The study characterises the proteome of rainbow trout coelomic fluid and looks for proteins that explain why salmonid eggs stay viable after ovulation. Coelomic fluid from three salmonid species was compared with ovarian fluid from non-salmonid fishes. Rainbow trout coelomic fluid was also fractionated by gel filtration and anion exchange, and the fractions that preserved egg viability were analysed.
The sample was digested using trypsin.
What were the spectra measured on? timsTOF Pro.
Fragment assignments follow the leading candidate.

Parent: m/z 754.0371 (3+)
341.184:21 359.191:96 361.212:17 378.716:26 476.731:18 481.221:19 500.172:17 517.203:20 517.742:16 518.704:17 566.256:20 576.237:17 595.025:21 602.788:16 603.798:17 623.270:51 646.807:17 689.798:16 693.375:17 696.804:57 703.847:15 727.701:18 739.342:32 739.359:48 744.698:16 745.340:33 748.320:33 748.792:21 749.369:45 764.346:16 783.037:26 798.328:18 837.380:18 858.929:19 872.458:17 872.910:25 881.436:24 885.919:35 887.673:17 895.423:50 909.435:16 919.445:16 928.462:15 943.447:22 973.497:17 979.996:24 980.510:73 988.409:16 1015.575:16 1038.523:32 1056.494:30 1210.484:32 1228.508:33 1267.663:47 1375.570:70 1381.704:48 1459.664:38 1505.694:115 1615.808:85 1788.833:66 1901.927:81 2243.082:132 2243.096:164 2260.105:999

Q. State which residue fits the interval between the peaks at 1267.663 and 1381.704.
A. Observed difference: 114.041. Matching residue: asparagine (N). Residue mass: 114.043.

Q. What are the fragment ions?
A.
y3 +PDK: 359.191
y9: 1015.575
y11 +HD: 1267.663
y12 +N: 1381.704
y14 +PH: 1615.808
y15++ +K: 872.458
y17++ +SQ: 979.996
b4: 517.203
b10++: 623.270
b11++ +F: 696.804
b12 +I: 1505.694
b15 +PSV: 1788.833
b16 +L: 1901.927
y3-H2O: 341.184
b4-NH3: 500.172
b10-NH3: 1228.508
b11-NH3: 1375.570
b15-H2O++: 885.919
precursor: 2260.105

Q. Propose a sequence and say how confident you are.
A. WDSQKPHNHDFIPSVLPDK [99%]

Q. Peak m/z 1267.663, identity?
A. At m/z 1267.663: y11, corresponding to the last 11 residues (HDFIPSVLPDK), charge 1+.

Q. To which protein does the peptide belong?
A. Plasminogen (LOC113114833, A0A6P6QW07, Carassius auratus), residues 216 to 234 (shared; other genes: 1).

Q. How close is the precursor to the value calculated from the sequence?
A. Calculation gives m/z 754.0430, hence an error of -7.9 ppm.